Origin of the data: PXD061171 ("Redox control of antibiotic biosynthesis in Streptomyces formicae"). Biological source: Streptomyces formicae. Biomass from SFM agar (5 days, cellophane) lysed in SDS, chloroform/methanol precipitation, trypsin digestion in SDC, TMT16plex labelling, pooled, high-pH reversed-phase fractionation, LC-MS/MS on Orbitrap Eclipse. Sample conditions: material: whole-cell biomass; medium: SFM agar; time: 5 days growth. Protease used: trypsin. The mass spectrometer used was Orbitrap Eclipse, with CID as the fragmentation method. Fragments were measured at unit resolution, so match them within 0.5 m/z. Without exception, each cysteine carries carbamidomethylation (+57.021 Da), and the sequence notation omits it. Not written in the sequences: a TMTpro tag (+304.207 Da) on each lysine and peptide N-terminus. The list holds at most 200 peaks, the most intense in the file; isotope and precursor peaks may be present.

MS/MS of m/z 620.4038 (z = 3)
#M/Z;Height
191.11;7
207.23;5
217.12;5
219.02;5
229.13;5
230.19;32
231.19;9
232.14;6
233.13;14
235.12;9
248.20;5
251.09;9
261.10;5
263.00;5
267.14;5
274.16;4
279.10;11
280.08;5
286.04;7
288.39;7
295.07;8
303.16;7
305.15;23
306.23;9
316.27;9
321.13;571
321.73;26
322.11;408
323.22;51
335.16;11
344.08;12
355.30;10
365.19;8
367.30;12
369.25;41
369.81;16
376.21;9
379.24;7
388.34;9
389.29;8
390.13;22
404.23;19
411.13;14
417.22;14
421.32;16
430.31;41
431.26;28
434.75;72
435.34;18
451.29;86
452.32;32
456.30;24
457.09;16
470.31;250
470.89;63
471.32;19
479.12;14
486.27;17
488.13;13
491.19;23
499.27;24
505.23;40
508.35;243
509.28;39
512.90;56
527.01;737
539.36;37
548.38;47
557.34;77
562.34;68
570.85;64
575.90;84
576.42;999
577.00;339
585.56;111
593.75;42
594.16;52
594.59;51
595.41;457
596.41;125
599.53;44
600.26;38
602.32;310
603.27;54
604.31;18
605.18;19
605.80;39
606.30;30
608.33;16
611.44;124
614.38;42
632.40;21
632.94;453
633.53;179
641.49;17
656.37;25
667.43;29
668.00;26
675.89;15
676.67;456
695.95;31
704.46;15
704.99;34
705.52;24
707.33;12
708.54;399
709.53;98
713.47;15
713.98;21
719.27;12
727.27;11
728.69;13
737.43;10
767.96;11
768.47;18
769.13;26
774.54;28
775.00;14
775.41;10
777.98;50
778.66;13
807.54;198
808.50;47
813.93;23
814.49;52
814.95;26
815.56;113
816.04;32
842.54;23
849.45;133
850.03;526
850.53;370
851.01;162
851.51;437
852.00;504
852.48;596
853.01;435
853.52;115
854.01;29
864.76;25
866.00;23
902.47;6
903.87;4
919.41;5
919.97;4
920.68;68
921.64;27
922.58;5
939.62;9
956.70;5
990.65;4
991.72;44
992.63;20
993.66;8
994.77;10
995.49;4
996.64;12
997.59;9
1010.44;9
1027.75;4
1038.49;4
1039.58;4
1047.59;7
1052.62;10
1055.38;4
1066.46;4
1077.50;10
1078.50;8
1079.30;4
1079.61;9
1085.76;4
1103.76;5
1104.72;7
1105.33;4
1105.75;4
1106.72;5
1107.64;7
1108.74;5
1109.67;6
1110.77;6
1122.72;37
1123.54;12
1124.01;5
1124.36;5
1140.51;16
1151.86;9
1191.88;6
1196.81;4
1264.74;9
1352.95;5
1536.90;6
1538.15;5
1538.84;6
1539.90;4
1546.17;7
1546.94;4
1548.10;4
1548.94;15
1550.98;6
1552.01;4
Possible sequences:
  KMALVISGK (firm, 99%)
Precursor mass error: +0.0 ppm
Explained intensity: 42%
Cleavages seen: 8 of 8
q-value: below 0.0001
Species: Streptomyces formicae
Order taken from the database: none
Fragment annotation:
- 451.29: y1
- 452.32: y1 M+1
- 470.31: b3(2+)
- 508.35: y2
- 509.28: y2 M+1
- 527.01: b4(2+)
- 576.42: b5(2+)
- 595.41: y3
- 596.41: y3 M+1
- 632.94: b6(2+)
- 676.67: b7(2+)
- 704.99: b8(2+)
- 708.54: y4
- 807.54: y5
- 808.50: y5 M+1
- 850.53: b2-18
- 851.51: b2-17
- 920.68: y6
- 991.72: y7
- 992.63: y7 M+1
- 1122.72: y8
- 1123.54: y8 M+1